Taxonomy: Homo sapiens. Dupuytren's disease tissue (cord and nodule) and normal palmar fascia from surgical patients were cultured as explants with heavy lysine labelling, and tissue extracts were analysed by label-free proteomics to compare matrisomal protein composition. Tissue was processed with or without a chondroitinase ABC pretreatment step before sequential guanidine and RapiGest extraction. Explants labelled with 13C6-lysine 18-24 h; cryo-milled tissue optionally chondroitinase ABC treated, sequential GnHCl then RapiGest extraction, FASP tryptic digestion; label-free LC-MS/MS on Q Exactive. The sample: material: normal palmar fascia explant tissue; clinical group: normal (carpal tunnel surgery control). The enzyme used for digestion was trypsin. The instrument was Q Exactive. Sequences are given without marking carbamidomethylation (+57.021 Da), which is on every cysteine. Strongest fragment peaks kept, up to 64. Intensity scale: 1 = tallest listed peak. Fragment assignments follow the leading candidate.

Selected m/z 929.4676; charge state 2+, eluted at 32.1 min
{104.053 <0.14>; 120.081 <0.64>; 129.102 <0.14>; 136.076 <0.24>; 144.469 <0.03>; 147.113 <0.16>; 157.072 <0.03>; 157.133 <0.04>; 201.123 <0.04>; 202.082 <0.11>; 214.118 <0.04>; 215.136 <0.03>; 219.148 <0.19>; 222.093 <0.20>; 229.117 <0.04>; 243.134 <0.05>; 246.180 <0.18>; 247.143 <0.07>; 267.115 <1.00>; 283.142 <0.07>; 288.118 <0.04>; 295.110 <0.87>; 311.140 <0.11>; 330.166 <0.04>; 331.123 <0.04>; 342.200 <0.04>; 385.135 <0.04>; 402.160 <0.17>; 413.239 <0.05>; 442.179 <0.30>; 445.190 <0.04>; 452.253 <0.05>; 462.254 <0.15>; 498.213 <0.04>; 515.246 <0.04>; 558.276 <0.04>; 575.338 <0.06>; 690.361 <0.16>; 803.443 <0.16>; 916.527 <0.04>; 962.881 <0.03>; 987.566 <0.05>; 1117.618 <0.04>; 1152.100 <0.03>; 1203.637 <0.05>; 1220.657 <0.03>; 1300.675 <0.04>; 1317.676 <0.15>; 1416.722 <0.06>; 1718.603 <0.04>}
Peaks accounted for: 147.113 y1 +K, 246.180 y2 +V, 462.254 y4 +TD, 575.338 y5 +I, 690.361 y6 +D, 803.443 y7 +L, 916.527 y8 +I, 987.566 y9 +A, 1203.637 y11 +SE, 1317.676 y12 +N, 295.110 b2 +MY, 442.179 b3 +F, 129.102 y1-H2O, 267.115 a2, 201.123 int(LD-CO), 202.082 int(NS), 214.118 int(VN), 215.136 int(IT), 219.148 int(FV-CO), 229.117 int(LD), 247.143 int(FV), 288.118 int(SEA), 330.166 int(DIT), 331.123 int(NSE), 342.200 int(ILD), 402.160 int(NSEA), 413.239 int(AILD), 445.190 int(DITD), 104.053 Imm-M, 120.081 Imm-F, 136.076 Imm-Y
Putative peptide: MYFVNSEAILDITDVK (confidence 99%)
Modifications: none | Chemical formula: C84H132N18O27S | Monoisotopic mass: 1856.9230 Da | Mass error: -1.3 ppm | Share of listed intensity explained: 84% | Bonds covered: 12 of 15 | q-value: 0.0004 | Source protein: Titin (TTN, Q8WZ42) | Protein positions: 4713-4728 | Organism: Homo sapiens | Neutral mass: 1856.921 Da